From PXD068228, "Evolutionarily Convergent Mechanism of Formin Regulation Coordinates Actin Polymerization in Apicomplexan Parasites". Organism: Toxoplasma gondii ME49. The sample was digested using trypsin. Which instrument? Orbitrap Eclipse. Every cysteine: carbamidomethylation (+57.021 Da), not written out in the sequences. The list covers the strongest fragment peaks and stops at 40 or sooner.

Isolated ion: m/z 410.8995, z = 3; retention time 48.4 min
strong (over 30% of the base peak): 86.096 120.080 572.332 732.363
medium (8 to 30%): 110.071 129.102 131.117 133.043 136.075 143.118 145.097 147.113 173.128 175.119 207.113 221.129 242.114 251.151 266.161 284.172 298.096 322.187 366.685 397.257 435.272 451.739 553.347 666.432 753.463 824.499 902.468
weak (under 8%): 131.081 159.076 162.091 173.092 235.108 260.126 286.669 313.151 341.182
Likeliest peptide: FSATASLGVIHK - near certain
Mods: none
Chemical formula: C56H91N15O16
Monoisotopic mass: 1229.6768 Da
Share of listed intensity explained: 60%
Source protein: Proteasome/cyclosome repeat-containing protein (TGME49_263060, S8F830)
Location: 500-511
Species: Toxoplasma gondii
Measured neutral mass: 1229.677 Da
Peak annotations: {"immonium F": 120.080, "immonium L/I": 86.096, "y2+": 284.172, "y5+": 553.347, "immonium H": 110.071, "y7+": 753.463, "a2+": 207.113, "y2-H2O+": 266.161, "y3+": 397.257, "internal-IH": 251.151, "internal-SAT-H2O": 242.114, "y8+": 824.499, "y1-H2O+": 129.102, "y1+": 147.113, "internal-AT-CO": 145.097, "y6+": 666.432, "internal-SA": 159.076, "internal-SAT": 260.126, "b2+": 235.108, "internal-SA-CO": 131.081, "internal-AT": 173.092}